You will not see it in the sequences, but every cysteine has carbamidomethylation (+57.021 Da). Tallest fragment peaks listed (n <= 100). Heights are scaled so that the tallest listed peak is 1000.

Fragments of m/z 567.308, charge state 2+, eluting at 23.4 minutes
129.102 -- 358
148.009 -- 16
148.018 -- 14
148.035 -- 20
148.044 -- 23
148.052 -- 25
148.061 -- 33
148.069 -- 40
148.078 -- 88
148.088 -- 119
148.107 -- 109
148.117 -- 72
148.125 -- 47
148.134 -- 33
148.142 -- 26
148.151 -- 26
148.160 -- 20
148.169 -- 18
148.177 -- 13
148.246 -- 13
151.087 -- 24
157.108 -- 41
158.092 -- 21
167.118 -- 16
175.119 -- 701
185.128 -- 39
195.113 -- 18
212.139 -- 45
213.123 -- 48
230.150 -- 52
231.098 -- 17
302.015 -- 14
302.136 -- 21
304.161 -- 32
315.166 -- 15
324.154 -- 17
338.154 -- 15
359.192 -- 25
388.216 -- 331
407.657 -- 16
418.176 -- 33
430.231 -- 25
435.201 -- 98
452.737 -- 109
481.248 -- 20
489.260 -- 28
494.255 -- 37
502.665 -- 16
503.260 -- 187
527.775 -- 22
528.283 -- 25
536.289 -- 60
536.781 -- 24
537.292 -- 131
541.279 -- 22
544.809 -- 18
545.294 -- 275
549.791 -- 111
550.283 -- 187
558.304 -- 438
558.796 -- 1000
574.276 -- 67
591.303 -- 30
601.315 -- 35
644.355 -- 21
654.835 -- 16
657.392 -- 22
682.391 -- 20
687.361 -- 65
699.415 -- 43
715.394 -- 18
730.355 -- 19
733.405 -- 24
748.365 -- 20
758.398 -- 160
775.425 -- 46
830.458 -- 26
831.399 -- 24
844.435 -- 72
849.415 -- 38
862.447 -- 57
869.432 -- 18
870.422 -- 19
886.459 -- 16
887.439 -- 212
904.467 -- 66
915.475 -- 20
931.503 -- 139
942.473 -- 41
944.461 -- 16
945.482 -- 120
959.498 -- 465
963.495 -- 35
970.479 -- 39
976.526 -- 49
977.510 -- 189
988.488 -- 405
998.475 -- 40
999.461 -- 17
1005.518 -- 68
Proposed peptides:
  KTEALRMER (0.50)
  KTEAIRMER (0.50)
The sequence fits with Ile and with Leu.
Labelled peaks for the first candidate:
  175.119 y(1)
  304.161 y(2)
  435.201 y(3)
  591.303 y(4)
  775.425 y(6)
  388.216 y(6)^2+
  904.467 y(7)
  452.737 y(7)^2+
  1005.518 y(8)
  503.260 y(8)^2+
  230.150 b(2)
  359.192 b(3)
  430.231 b(4)
  699.415 b(6)
  830.458 b(7)
  959.498 b(8)
  157.108 y(1)-18
  158.092 y(1)-17
  418.176 y(3)-17
  574.276 y(4)-17
  687.361 y(5)-17
  758.398 y(6)-17
  886.459 y(7)-18
  887.439 y(7)-17
  988.488 y(8)-17
  494.255 y(8)-18^2+
  212.139 b(2)-18
  213.123 b(2)-17
  682.391 b(6)-17
  942.473 b(8)-17
  931.503 a(8)
  558.304 precursor-18^2+
  558.796 precursor-17^2+
  185.128 internal AL
  231.098 internal TE
  302.136 internal TEA

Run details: The protease used was trypsin. Spectra from Orbitrap Fusion.